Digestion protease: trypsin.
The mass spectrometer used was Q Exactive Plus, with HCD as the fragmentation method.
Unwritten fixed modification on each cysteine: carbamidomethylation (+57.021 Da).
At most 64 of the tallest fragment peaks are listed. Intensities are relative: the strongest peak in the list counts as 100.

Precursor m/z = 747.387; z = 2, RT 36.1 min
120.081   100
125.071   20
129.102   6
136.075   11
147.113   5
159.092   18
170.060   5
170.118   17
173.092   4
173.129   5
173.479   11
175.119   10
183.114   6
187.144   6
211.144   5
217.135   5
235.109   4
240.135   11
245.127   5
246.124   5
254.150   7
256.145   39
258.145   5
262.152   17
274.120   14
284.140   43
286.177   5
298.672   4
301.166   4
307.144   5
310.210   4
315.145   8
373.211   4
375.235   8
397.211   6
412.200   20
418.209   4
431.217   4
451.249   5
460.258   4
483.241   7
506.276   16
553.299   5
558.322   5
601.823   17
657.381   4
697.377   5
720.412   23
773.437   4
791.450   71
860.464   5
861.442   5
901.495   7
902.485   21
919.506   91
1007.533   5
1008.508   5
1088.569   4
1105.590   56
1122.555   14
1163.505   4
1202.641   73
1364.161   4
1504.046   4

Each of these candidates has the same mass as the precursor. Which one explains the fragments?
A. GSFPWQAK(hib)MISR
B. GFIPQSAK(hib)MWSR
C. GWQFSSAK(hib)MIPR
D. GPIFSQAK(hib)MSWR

It is A, GSFPWQAK(hib)MISR.

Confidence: strong
Fragment assignments: 120.08 [Imm-F] | 159.09 [Imm-W] | 175.12 [y1] | 235.11 [int SF] | 245.13 [y2-NH3] | 256.15 [int PW-CO] | 262.15 [y2] | 274.12 [b3-H2O] | 284.14 [int PW] | 286.18 [int AK(hib)] | 315.15 [int WQ] | 375.24 [y3] | 412.20 [int PWQ] | 451.25 [y7-H2O^2] | 460.26 [y7^2] | 506.28 [y4] | 553.30 [y8^2] | 601.82 [y9^2] | 720.41 [y5] | 773.44 [y6-H2O] | 791.45 [y6] | 901.50 [y7-H2O] | 902.49 [y7-NH3] | 919.51 [y7] | 1088.57 [y8-NH3] | 1105.59 [y8] | 1202.64 [y9]